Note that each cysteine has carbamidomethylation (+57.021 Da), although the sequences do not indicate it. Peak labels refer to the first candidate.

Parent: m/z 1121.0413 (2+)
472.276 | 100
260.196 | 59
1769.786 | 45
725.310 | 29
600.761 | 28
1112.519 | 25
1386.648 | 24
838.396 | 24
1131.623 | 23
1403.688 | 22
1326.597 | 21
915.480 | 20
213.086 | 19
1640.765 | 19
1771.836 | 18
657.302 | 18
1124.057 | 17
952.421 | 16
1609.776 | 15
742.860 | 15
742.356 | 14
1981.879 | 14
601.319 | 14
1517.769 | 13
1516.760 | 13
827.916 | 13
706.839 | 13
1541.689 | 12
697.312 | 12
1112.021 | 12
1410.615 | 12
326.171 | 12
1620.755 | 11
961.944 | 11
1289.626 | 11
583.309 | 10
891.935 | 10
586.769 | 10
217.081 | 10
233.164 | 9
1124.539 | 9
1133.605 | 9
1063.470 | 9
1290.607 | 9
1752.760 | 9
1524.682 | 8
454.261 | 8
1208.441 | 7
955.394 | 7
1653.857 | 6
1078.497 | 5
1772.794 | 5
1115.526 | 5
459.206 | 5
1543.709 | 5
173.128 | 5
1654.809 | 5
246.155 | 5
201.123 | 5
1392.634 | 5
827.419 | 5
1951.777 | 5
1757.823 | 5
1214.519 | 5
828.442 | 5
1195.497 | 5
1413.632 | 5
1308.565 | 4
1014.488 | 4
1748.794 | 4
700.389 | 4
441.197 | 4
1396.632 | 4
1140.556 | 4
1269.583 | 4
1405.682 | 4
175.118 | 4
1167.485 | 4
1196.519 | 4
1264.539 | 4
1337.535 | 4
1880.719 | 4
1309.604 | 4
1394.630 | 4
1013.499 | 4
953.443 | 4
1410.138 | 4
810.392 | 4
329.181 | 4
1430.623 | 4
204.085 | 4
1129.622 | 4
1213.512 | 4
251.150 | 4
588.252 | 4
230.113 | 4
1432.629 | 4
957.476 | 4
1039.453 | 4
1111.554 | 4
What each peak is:
260.196  y2 +IK
472.276  y4 +PD
601.319  y5 +E
700.389  y6 +V
828.442  y7 +Q
915.480  y8 +S
1129.622  y10 +TI
1289.626  y11 +C
1403.688  y12 +N
1516.760  y13 +L
827.419  y14 2+ +H
891.935  y15 2+ +E
217.081  b2 +SE
459.206  b4 +IE
588.252  b5 +E
725.310  b6 +H
838.396  b7 +L
952.421  b8 +N
1213.512  b10 +CT
1326.597  b11 +I
1413.632  b12 +S
1541.689  b13 +Q
1640.765  b14 +V
1769.786  b15 +E
1981.879  b17 +PD
454.261  y4-H2O
583.309  y5-H2O
1386.648  y12-NH3
441.197  b4-H2O
1195.497  b10-H2O
1524.682  b13-NH3
1752.760  b15-NH3
697.312  a6
1112.021  precursor-H2O 2+
1112.519  precursor-NH3 2+
173.128  int IS-CO
201.123  int IS
213.086  int PD
251.150  int HL
326.171  int VEP
329.181  int ISQ
1214.519  b10 M+1
1517.769  y13 M+1
Possible identities:
1. SEIEEHLNCTISQVEPDIK (confidence 99%)
Modified residues: only the fixed ones | Elemental formula: C94H153N25O36S | Mass error: +2.2 ppm | Matched intensity: 60% | Bond coverage: 14 of 18 | Source protein: ATP-dependent RNA helicase DDX1 (DDX1, Q92499) | Residues: 660-678 | Protein's organism: Homo sapiens

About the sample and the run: Sample organism: Homo sapiens. Sample conditions: strain: K562; treatment: none (nuclear proteome); extract: nuclear extract, FASP digest; method: label-free, SAX fractionation; fraction: SAX pH 3. The method of fragmentation was HCD.